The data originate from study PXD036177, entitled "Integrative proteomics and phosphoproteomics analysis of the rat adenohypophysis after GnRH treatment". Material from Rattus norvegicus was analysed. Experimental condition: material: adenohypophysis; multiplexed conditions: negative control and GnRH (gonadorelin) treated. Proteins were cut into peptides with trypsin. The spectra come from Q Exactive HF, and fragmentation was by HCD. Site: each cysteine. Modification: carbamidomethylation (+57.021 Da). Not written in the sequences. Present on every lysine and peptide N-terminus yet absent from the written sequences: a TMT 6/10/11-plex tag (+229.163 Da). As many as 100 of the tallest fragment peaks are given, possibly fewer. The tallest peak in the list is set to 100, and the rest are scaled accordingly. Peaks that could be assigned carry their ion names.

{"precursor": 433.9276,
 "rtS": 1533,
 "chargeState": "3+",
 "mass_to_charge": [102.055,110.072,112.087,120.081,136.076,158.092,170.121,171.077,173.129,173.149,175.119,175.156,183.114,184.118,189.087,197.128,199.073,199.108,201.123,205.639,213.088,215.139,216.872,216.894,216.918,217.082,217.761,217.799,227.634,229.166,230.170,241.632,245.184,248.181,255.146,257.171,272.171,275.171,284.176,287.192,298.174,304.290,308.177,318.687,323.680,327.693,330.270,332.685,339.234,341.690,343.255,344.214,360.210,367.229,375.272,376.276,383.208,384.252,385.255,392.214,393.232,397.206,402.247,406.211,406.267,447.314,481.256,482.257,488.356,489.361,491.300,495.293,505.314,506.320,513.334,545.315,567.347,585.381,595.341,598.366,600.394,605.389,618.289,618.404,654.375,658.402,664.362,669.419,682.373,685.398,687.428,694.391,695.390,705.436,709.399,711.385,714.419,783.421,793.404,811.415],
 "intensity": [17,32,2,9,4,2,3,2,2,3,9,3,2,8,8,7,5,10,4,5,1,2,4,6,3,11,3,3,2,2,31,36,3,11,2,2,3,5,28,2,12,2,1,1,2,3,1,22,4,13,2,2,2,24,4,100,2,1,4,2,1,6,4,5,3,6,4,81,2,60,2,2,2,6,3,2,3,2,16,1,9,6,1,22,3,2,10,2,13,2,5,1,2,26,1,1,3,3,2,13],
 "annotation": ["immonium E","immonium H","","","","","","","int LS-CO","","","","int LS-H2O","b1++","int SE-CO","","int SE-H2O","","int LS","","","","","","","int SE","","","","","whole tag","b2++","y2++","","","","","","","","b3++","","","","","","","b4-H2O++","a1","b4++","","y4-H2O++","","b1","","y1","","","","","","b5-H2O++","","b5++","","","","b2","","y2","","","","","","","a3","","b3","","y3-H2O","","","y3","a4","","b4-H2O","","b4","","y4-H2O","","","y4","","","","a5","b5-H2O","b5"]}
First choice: HDLSELK
Match probability: 99%
Runners-up: none in contention
Modified residues: only the fixed ones; Theoretical neutral mass: 1298.7600 Da; Precursor error: +0.7 ppm; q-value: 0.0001; Source protein: Golgin B1 (Golgb1, G3V6A8); Organism: Rattus norvegicus; Observed mass: 1298.761 Da